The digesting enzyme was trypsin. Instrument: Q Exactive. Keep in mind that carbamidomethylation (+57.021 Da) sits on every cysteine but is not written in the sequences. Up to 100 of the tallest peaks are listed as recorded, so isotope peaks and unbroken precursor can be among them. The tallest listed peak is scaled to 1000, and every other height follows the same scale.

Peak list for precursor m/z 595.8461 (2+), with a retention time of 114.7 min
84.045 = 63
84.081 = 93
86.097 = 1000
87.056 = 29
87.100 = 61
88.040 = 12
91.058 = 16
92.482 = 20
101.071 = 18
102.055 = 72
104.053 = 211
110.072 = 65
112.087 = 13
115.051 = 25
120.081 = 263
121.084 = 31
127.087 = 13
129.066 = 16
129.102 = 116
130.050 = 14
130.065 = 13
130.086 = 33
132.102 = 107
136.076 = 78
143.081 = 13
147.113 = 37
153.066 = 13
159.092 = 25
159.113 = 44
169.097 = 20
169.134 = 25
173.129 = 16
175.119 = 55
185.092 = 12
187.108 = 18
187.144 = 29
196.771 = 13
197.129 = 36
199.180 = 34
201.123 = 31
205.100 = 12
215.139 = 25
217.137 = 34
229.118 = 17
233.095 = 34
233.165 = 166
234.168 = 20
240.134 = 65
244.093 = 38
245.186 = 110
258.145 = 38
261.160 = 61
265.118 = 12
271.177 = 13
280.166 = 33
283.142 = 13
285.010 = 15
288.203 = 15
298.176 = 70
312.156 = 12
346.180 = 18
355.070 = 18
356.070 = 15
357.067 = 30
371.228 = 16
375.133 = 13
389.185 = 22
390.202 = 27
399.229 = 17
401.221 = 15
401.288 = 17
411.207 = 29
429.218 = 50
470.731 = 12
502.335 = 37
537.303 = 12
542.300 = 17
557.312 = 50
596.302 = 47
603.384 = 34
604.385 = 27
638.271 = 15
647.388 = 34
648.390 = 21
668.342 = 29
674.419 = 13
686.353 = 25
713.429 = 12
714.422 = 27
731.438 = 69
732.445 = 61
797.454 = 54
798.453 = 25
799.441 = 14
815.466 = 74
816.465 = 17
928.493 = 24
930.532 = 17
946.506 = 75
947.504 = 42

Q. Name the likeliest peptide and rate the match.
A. {"FLEKPVTMLL": 0.99}

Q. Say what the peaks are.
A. 132.102 is y1, 245.186 is y2, 930.532 is y8, 261.160 is b2, 390.202 is b3, 714.422 is b6, 815.466 is b7, 946.506 is b8, 797.454 is b7-H2O, 399.229 is b7-H2O^2+, 928.493 is b8-H2O, 233.165 is a2, 169.134 is internal PV-CO, 173.129 is internal VT-CO, 197.129 is internal PV, 201.123 is internal VT, 205.100 is internal TM-CO, 233.095 is internal TM, 240.134 is internal EK-H2O, 258.145 is internal EK, 280.166 is internal PVT-H2O, 298.176 is internal PVT, 346.180 is internal TML, 371.228 is internal LEK, 429.218 is internal PVTM, 542.300 is internal PVTML, 84.045 is immonium E-H2O, 84.081 is immonium K-NH3, 86.097 is immonium L/I, 102.055 is immonium E, 104.053 is immonium M, 120.081 is immonium F, 87.100 is immonium L/I isotope, 121.084 is immonium F isotope, 234.168 is a2 isotope, 798.453 is b7-H2O isotope, 816.465 is b7 isotope, 947.504 is b8 isotope

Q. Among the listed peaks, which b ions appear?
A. b2, b3, b6, b7 and b8.

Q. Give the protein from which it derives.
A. Acetyltransferase component of pyruvate dehydrogenase complex (dlat, A0A8P4KE63), residues 631 to 640.